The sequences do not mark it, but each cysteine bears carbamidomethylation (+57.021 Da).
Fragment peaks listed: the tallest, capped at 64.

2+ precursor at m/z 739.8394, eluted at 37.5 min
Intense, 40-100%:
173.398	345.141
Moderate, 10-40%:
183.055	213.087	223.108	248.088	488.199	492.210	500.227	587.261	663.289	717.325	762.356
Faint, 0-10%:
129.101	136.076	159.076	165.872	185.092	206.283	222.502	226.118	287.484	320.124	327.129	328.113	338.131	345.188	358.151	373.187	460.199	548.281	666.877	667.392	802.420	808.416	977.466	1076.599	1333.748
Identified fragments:
* 136.08 = imm. Y
* 185.09 = int. PD-CO
* 213.09 = int. PD
* 226.12 = int. PGA
* 248.09 = y_2
* 327.13 = y_3-H2O
* 328.11 = y_3-NH3
* 345.14 = y_3
* 358.15 = int. NWG
* 373.19 = int. PGAF
* 492.21 = y_4
* 500.23 = b_5
* 663.29 = b_6
* 717.33 = y_7
* 762.36 = b_7
Match: ANWGAYVPGAFPDN, 90%
Molecular formula: C69H91N17O20
Calculated monoisotopic mass: 1477.6626 Da
Bonds covered: 6 of 13
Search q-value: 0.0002
Protein match: Bacterial extracellular solute-binding protein (FEAC_09250, A0A0D8FVB3)
Species: Ferrimicrobium acidiphilum
Precursor neutral mass: 1477.664 Da
Peptide ends: one end was not made by the enzyme
Order taken from the database: A1-A5, P8-A10, D13-N14

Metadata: The specimen is from Ferrimicrobium acidiphilum DSM 19497. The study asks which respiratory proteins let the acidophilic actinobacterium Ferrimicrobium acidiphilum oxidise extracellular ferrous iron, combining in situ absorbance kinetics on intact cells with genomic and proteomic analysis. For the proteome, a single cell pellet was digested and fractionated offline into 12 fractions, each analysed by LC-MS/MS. Recorded for this sample: run type: fraction series; strain: DSM 19497; material: cells; fraction: basic reverse phase fraction 11. Proteins were digested with trypsin. Setup: Orbitrap Fusion, HCD.